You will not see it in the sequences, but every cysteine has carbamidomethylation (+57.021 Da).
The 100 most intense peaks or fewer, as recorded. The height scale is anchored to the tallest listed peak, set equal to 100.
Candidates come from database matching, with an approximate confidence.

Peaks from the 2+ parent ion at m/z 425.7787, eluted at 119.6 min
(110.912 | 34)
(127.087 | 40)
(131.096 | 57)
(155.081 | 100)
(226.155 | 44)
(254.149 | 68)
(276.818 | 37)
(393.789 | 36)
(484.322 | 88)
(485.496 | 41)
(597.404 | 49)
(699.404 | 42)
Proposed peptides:
* GPVIPVIR	55%
* GPVIPVLR	30%
* GPVLPVLR	5%
I/L variants: identical fragment masses.
Ions assigned (first sequence): b(2) (155.081), y(4) (484.322), b(3) (254.149), y(5) (597.404), a(3) (226.155), a(2) (127.087)

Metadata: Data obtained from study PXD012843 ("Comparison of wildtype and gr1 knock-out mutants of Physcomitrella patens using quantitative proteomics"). Material from Physcomitrium patens was analysed. The sample: material: protonema; treatment: low light; mixed genotypes: wild type background (plastid roGFP2 sensor line) and gr1 knockout. Enzyme used for proteolysis: trypsin. Tandem mass spectra were obtained on Q Exactive by means of HCD fragmentation.